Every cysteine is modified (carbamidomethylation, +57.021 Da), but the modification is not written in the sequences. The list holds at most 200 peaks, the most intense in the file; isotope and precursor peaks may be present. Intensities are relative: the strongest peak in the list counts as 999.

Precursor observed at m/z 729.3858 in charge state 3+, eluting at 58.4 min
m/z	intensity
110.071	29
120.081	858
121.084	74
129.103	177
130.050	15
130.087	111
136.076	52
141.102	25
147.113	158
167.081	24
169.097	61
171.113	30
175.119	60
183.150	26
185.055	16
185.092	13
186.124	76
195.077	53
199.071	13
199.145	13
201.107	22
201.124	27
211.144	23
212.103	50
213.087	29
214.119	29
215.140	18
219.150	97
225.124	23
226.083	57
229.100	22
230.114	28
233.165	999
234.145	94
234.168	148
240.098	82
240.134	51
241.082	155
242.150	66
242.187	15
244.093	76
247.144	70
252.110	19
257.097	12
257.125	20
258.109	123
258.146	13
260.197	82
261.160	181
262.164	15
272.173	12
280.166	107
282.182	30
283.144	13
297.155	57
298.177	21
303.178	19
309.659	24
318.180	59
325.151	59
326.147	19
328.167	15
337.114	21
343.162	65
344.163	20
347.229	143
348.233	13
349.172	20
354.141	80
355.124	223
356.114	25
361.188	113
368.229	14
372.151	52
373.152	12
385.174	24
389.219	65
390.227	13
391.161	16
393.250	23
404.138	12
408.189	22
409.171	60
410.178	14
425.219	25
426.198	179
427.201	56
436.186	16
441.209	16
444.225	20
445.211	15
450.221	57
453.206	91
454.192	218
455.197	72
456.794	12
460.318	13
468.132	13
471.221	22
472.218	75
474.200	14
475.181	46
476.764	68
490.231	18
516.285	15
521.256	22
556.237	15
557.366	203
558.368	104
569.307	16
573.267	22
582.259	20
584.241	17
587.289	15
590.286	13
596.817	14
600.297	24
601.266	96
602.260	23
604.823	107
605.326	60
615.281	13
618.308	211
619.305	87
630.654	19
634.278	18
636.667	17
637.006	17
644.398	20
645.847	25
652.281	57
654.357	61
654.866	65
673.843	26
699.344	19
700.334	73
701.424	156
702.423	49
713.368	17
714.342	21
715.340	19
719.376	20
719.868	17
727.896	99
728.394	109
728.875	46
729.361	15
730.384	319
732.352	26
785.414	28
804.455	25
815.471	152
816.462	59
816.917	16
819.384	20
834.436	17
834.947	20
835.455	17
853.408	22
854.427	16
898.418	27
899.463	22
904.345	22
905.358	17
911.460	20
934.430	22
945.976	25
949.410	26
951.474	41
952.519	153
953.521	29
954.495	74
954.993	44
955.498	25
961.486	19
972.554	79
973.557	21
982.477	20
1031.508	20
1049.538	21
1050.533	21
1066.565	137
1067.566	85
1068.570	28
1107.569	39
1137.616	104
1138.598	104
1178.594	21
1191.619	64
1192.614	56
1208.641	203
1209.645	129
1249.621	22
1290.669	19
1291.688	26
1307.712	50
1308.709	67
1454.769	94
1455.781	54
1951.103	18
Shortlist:
#1 FIQENVFVAANHNGSPLSIK isolated at M+1 - very likely
#2 FIQEN(deam)VFVAANHNGSPLSIK - long shot
Mods: none
Formula: C99H153N27O29
Monoisotopic mass: 2184.1328 Da
Share of listed intensity explained: 58%
Taxon: Homo sapiens
Observed mass: 2185.136 Da (M+1 peak)
Order not fixed by the main ion series: F1-I2, E4-V6
Explained peaks (first sequence): 147.113 [y1], 260.197 [y2], 347.229 [y3], 460.318 [y4], 557.366 [y5], 644.398 [y6], 701.424 [y7], 815.471 [y8], 952.519 [y9], 476.764 [y9^2], 1066.565 [y10], 569.307 [y11^2], 1208.641 [y12], 604.823 [y12^2], 1307.712 [y13], 654.357 [y13^2], 1454.769 [y14], 261.160 [b2], 389.219 [b3], 129.103 [y1-H2O], 130.087 [y1-NH3], 242.187 [y2-H2O], 1049.538 [y10-NH3], 1191.619 [y12-NH3], 1290.669 [y13-NH3], 645.847 [y13-NH3^2], 719.376 [y14-NH3^2], 615.281 [b5-NH3], 713.368 [b6-H2O], 714.342 [b6-NH3], 233.165 [a2], 167.081 [internal SP-H2O], 171.113 [internal VA], 183.150 [internal PL-CO], 185.092 [internal SP], 186.124 [internal NV-CO], 201.124 [internal LS], 211.144 [internal PL], 214.119 [internal NV], 219.150 [internal VF-CO], 226.083 [internal EN-H2O], 230.114 [internal QE-CO], 240.098 [internal QE-H2O], 242.150 [internal IQ], 244.093 [internal EN], 247.144 [internal VF], 252.110 [internal NH], 257.125 [internal AAN], 258.109 [internal QE], 280.166 [internal SPL-H2O], 298.177 [internal SPL], 318.180 [internal FVA], 325.151 [internal ENV-H2O], 343.162 [internal ENV], 354.141 [internal QEN-H2O], 361.188 [internal NVF], 372.151 [internal QEN], 471.221 [internal QENV], 490.231 [internal ENVF], 110.071 [imm(H)], 120.081 [imm(F)], 121.084 [imm(F) M+1], 234.168 [a2 M+1], 262.164 [b2 M+1], 344.163 [internal ENV M+1], 348.233 [y3 M+1], 373.152 [internal QEN M+1], 558.368 [y5 M+1], 605.326 [y12^2 M+1], 702.423 [y7 M+1], 715.340 [b6-NH3 M+1], 953.521 [y9 M+1], 1050.533 [y10-NH3 M+1], 1067.566 [y10 M+1], 1068.570 [y10 M+2], 1192.614 [y12-NH3 M+1], 1209.645 [y12 M+1], 1308.709 [y13 M+1], 1455.781 [y14 M+1]

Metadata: The sample comes from Homo sapiens. The enzyme used for digestion was trypsin. Fragmentation | HCD.